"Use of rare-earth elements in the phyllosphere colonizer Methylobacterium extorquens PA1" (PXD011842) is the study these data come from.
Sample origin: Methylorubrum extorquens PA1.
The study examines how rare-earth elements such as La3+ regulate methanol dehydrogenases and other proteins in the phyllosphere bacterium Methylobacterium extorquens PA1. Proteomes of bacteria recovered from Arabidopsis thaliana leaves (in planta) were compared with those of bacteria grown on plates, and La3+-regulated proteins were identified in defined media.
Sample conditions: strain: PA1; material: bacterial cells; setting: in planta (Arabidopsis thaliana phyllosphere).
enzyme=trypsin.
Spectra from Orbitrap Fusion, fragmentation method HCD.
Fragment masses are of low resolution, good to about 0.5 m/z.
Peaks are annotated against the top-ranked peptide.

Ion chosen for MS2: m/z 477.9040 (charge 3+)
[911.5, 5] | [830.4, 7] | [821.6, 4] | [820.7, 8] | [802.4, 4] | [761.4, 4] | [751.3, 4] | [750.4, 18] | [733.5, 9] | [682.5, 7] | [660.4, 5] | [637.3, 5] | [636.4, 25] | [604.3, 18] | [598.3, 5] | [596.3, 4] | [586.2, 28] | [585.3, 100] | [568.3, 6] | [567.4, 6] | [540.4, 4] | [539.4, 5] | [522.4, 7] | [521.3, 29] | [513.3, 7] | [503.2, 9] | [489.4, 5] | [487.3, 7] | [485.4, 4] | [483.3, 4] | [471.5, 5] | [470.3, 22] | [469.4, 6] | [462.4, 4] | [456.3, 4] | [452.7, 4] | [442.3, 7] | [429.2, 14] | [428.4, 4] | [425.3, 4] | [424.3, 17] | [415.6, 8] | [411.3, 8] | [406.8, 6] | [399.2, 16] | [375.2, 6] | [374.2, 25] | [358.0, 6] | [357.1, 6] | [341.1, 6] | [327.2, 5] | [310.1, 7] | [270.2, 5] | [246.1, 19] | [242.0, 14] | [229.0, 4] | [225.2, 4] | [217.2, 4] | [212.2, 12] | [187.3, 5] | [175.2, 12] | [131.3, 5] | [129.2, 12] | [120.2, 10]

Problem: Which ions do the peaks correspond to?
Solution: y1 +R at 175.2; y2 +A at 246.1; y3 +Q at 374.2; y4 +F at 521.3; y5 +D at 636.4; y6 +N at 750.4; y7(2+) +P at 424.3; b2 +RI at 270.2; b3 +E at 399.2; b4 +A at 470.3; b5 +D at 585.3; b6 +P at 682.5; b8 +ND at 911.5; b8(2+) at 456.3; y4-H2O at 503.2; b5-H2O at 567.4; b5-NH3 at 568.3; a1 at 129.2; a4 at 442.3; imm. F at 120.2; y3 13C at 375.2; b4 13C at 471.5; y4 13C at 522.4; b5 13C at 586.2; y5 13C at 637.3; y6 13C at 751.3

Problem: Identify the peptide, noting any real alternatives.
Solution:
1. RIEADPNDFQAR: very high, 99%

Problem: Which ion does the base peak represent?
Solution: Ion b5 is the peak at m/z 585.3: the first 5 residues (RIEAD), charge 1+.

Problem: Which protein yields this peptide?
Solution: Co-chaperone YbbN (BK022_18670, A0A1S1P6F6), residues 225 to 236; the same sequence is also encoded elsewhere (other genes: 1).

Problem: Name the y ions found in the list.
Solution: y1, y2, y3, y4, y5, y6 and y7.

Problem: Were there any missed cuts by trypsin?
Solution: 1 missed: after R1.